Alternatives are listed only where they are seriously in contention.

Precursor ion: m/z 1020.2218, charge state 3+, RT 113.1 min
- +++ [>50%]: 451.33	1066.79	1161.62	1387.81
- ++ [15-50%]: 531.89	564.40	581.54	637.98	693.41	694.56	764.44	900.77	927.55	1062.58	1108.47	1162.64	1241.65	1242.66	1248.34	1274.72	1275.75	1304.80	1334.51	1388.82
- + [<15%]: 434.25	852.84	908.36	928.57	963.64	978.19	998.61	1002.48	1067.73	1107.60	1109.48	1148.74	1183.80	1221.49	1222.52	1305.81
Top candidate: [TMTpro]-EPGLFDVVIIN[Deamidated]DSLDQAYAELK[TMTpro]
ID confidence: fair
Other contenders: [TMTpro]-EPGLFDVVIINDSLDQ[Deamidated]AYAELK[TMTpro] (speculative)
Protein match: Guanylate kinase (GUK1, Q16774); Position in protein: 161-182; Protein's organism: Homo sapiens; Measured neutral mass: 3057.644 Da
Ion assignments for the leading candidate: 1066.79 b17 2+, 1387.81 b10, 451.33 y1, 1161.62 b8, 694.56 b10 2+, 1274.72 b9, 764.44 y4, 1388.82 b10 M+1, 927.55 y5, 564.40 y2, 693.41 y3, 900.77 b14-H2O 2+, 1162.64 b8 M+1, 637.98 b9 2+, 1241.65 y8, 1304.80 b21 2+, 581.54 b8 2+, 1248.34 b20 2+, 1275.75 b9 M+1, 531.89 b7 2+, 1242.66 y8 M+1, 1062.58 b7, 1183.80 b19 2+, 434.25 b1, 963.64 b6, 928.57 y5 M+1, 852.84 b13 2+, 998.61 y6

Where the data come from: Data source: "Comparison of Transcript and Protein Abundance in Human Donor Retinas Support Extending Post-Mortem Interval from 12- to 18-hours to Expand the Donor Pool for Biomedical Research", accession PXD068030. Derived from Homo sapiens. Conditions of this sample: material: retina (macular punch inferior to fovea); mixed in multiplex: post-mortem interval 12 h and 18 h, 7 donors; fraction: high pH fraction 25% acetonitrile. Protein cleavage by trypsin. MS/MS on Orbitrap Eclipse, fragmentation by CID. Expect fragment mass errors of up to 0.5 m/z.